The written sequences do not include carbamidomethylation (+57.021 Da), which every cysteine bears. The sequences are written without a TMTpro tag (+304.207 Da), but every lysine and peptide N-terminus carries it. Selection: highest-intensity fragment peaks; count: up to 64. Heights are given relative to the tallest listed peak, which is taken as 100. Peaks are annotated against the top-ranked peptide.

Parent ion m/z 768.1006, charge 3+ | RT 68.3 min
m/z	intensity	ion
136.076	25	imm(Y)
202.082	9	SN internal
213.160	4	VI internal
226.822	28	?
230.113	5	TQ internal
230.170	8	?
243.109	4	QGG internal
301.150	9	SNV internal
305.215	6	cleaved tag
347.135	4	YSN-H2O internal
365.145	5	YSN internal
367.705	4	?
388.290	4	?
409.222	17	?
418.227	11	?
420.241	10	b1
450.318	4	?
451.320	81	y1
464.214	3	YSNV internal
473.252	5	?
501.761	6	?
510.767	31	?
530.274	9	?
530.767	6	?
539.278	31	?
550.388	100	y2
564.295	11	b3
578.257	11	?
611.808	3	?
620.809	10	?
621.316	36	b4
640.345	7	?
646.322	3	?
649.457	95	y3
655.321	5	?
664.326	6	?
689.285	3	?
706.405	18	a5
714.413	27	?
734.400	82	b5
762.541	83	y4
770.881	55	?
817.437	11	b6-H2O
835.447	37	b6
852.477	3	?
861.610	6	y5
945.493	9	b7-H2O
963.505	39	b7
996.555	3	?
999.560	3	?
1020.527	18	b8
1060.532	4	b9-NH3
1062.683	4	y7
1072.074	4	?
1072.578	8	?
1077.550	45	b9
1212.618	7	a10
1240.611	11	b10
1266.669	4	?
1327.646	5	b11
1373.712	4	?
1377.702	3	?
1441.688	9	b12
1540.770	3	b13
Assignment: DGSGITQGGYSNVIVVK [secure, 99%]
PTMs: only the fixed ones
Elemental formula: C89[13C]14H170N22[15N]4O32
Monoisotopic mass: 2301.2826 Da
Precursor error: -1.1 ppm
Explained intensity: 71%
Bond coverage: 15 of 16
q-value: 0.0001
Taxon: Bdellovibrio bacteriovorus
Precursor neutral mass: 2301.280 Da

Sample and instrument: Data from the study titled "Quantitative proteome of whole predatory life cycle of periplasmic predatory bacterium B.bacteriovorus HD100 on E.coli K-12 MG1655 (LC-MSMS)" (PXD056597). The sample was obtained from Bdellovibrio bacteriovorus HD100. Protein digestion was performed with trypsin. Recorded on Orbitrap Fusion Lumos.